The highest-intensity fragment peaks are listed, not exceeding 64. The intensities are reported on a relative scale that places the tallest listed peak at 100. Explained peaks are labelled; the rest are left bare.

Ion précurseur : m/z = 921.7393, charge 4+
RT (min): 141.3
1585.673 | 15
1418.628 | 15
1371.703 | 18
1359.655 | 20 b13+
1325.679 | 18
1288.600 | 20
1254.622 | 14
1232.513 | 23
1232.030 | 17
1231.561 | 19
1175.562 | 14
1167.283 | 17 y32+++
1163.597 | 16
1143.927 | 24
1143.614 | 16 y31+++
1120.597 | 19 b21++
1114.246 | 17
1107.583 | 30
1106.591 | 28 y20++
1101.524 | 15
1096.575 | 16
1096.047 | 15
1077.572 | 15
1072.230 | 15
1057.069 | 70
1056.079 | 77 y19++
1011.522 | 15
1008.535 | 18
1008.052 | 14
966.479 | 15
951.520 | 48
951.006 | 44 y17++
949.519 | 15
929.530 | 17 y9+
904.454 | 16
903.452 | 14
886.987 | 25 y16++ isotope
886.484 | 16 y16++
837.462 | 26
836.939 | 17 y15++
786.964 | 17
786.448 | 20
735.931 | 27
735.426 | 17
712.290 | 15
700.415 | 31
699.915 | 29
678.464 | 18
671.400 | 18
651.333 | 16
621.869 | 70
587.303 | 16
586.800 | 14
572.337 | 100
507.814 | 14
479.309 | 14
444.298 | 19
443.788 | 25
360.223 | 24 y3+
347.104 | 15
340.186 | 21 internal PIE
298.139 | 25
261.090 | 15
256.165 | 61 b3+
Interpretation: AIAAQQAGEFKDEITPIEVVERFPDLASGQINVK (very likely, 90%)
Calculated mass: 3682.9206 Da | Intensity explained: 26% | Bond coverage: 11 of 33 | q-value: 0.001 | Source protein: acetyl-CoA C-acyltransferase (fadA, Q1LRF3) | Neutral mass: 3682.928 Da | Residues the ladder does not order: A1-I2, A4-E13, P16-I17, V20-E21, R22-D25, L26-I31, N32-K34

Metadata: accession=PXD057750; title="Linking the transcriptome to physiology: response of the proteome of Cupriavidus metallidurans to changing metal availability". Sample organism: Cupriavidus metallidurans CH34. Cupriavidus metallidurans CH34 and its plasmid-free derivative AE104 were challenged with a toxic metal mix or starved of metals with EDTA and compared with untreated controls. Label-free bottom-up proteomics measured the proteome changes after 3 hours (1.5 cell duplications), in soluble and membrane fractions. Recorded for this sample: medium: Tris-buffered mineral salt medium with sodium gluconate. The sample was digested using trypsin. MS/MS on Orbitrap Exploris 480, fragmentation by HCD.